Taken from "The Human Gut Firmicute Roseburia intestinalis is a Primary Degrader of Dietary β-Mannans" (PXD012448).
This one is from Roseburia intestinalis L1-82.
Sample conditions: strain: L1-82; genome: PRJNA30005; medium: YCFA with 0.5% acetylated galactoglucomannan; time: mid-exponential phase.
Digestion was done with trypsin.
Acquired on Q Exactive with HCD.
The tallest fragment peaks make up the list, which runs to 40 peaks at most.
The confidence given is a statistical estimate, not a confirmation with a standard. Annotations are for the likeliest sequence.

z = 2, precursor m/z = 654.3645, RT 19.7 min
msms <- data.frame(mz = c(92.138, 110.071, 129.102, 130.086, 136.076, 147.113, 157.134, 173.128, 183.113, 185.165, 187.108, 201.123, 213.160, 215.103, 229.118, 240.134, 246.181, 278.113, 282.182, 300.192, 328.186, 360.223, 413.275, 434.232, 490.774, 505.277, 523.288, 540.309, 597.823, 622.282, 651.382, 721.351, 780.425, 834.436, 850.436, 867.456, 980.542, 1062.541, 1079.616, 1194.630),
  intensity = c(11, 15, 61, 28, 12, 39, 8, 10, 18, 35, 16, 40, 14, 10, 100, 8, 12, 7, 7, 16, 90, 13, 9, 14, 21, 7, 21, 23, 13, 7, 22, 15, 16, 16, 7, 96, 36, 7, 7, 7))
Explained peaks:
y1 +K 147.113
y2 +V 246.181
y3 +N 360.223
y4 +Y 523.288
y5 +K 651.382
y6 +E 780.425
y7 +S 867.456
y7(2+) 434.232
y8 +I 980.542
y8(2+) 490.774
y9 +V 1079.616
y9(2+) 540.309
y10 +D 1194.630
y10(2+) 597.823
b2 +LD 229.118
b3 +V 328.186
b9 1062.541
y1-H2O 129.102
y1-NH3 130.086
y4-H2O 505.277
y7-NH3 850.436
a2 201.123
a3 300.192
int(VI-CO) 185.165
int(DV-CO) 187.108
int(VI) 213.160
int(DV) 215.103
int(YN) 278.113
imm(Y) 136.076
Top hit: LDVISEKYNVK (99%)
PTMs: none
Formula: C59H98N14O19
Precursor error: +0.9 ppm
Intensity explained: 87%
Measured neutral mass: 1306.714 Da
Order taken from the database: none